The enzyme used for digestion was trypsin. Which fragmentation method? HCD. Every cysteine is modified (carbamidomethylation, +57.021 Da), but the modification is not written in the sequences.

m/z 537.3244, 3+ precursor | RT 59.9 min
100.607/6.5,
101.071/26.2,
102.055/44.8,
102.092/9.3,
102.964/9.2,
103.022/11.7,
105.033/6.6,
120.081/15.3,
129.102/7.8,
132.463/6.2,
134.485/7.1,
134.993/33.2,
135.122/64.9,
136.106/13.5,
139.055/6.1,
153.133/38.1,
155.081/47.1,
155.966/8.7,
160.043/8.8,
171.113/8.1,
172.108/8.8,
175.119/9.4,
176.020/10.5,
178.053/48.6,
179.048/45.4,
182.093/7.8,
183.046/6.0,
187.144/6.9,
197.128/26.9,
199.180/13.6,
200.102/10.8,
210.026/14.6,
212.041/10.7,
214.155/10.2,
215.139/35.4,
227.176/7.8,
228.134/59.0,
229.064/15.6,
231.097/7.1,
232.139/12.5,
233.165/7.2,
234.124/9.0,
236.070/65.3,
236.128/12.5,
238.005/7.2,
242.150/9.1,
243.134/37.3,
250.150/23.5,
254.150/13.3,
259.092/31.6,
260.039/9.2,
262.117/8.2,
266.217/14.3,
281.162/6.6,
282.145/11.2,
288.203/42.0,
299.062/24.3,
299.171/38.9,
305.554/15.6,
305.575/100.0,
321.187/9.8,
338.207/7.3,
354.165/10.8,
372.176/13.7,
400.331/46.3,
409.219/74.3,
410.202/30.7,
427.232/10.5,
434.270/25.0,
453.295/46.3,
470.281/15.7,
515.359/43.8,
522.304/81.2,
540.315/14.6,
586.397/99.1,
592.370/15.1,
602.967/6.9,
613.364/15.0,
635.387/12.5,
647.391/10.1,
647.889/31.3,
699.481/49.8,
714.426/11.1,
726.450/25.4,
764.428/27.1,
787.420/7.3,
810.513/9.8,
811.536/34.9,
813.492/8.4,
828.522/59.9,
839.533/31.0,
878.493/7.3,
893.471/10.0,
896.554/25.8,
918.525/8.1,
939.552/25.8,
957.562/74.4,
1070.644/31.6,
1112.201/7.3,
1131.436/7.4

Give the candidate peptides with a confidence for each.
QAVQILEELADK[Label:13C(6)]LK[Label:13C(6)] (confidence 0.99)

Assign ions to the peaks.
153.133,y1
266.217,y2
400.331,y3
515.359,y4
586.397,y5
699.481,y6
828.522,y7
957.562,y8
1070.644,y9
592.370,y10^2
200.102,b2
299.171,b3
427.232,b4
540.315,b5
135.122,y1-18
136.106,y1-17
810.513,y7-18
939.552,y8-18
470.281,y8-18^2
647.391,y11-18^2
647.889,y11-17^2
182.093,b2-18
281.162,b3-18
282.145,b3-17
409.219,b4-18
410.202,b4-17
522.304,b5-18
635.387,b6-18
764.428,b7-18
893.471,b8-18
101.071,a1
172.108,a2
171.113,int(AV)
199.180,int(IL-28)
214.155,int(QI-28)
215.139,int(LE-28)
227.176,int(IL)
228.134,int(VQ)
231.097,int(EE-28)
242.150,int(QI)
243.134,int(LE)
250.150,int(DK[Label:13C(6)])
259.092,int(EE)
321.187,int(ADK[Label:13C(6)])
354.165,int(LEE-18)
372.176,int(LEE)
434.270,int(LADK[Label:13C(6)])
102.055,imm(E)

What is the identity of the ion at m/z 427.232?
m/z 427.232 represents b4, namely the first 4 residues (QAVQ), charge 1+.

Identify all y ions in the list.
y1, y2, y3, y4, y5, y6, y7, y8, y9 and y10.

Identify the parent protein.
Endophilin-A2 (Sh3gl1, Q62419), residues 228 to 241.

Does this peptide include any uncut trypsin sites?
Zero.